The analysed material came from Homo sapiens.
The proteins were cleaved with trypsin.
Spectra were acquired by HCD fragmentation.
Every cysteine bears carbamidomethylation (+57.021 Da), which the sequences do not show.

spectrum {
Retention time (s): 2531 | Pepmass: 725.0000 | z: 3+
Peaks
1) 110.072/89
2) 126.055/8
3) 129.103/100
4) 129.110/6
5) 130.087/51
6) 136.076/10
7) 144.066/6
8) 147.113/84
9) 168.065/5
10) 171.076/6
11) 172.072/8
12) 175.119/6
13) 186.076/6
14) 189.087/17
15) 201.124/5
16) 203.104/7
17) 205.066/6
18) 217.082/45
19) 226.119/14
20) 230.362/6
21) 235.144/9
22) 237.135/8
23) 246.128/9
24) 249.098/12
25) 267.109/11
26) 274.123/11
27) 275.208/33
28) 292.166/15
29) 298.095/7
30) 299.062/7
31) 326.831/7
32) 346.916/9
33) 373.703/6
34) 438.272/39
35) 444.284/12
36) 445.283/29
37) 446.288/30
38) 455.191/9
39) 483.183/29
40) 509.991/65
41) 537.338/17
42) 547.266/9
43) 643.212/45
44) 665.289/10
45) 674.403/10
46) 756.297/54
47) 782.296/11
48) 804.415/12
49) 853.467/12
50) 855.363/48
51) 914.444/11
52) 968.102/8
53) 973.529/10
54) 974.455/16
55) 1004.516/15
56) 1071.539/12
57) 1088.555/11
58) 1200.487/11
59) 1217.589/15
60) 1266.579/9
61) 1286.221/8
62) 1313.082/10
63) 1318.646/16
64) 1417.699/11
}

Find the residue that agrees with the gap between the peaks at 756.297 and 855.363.
Observed 99.066, residue mass 99.068, matched to valine (V).

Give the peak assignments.
147.113 y1+, 275.208 y2+, 438.272 y3+, 537.338 y4+, 674.403 y5+, 973.529 y8+, 1088.555 y9+, 1217.589 y10+, 1318.646 y11+, 1417.699 y12+, 914.444 y15++, 217.082 b2+, 483.183 b4+, 643.212 b5+, 756.297 b6+, 855.363 b7+, 1200.487 b10+, 129.103 y1-H2O+, 130.087 y1-NH3+, 1071.539 y9-NH3+, 189.087 a2+, 455.191 a4+, 172.072 int. GN, 201.124 int. VT, 237.135 int. HV, 246.128 int. CI-CO, 249.098 int. EH-H2O, 267.109 int. EH, 274.123 int. CI, 292.166 int. YK, 298.095 int. HC, 110.072 imm(H), 136.076 imm(Y)

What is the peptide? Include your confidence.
{"SEEHCIVTEDGNQHVYKK": 0.90}

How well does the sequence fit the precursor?
Calculated m/z: 725.0041; error: -5.7 ppm.